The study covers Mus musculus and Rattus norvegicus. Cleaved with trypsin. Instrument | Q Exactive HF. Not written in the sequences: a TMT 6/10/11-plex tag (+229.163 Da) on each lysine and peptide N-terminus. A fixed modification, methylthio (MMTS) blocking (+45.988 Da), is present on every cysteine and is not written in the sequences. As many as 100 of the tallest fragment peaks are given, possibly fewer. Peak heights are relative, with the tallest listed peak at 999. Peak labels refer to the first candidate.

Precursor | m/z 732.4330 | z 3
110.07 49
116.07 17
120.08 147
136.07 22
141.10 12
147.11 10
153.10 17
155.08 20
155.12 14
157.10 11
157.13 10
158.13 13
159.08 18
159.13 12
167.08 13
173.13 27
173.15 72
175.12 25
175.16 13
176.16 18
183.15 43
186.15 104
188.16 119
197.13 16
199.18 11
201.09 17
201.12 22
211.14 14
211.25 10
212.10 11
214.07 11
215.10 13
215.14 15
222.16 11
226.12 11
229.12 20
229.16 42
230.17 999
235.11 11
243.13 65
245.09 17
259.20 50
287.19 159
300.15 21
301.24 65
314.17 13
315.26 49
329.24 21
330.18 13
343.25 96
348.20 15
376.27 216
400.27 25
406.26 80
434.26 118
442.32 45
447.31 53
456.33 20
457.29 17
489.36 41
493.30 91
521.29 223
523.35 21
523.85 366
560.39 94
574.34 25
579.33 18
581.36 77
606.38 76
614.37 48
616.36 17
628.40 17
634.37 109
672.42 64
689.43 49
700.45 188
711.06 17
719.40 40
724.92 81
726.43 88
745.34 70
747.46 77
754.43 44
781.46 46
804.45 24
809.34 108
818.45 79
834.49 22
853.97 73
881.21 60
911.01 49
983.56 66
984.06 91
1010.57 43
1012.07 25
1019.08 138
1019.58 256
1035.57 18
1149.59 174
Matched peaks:
376.27,y1
489.36,y2
560.39,y3
689.43,y4
523.85,y5^2+
581.36,y6^2+
724.92,y9^2+
781.46,y10^2+
287.19,b1
434.26,b2
521.29,b3
634.37,b4
747.46,b5
834.49,b6
1149.59,b9
818.45,b11^2+
853.97,b12^2+
616.36,b4-H2O
259.20,a1
406.26,a2
493.30,a3
606.38,a4
726.43,precursor-H2O^3+
314.17,internal-EAL
120.08,Imm-F
230.17,tag ion
Matches: {"GFSLLSAEDKEALK": "99%"}
Calculated monoisotopic mass: 2194.2818 Da
Intensity explained: 56%
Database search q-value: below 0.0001
Neutral mass: 2194.277 Da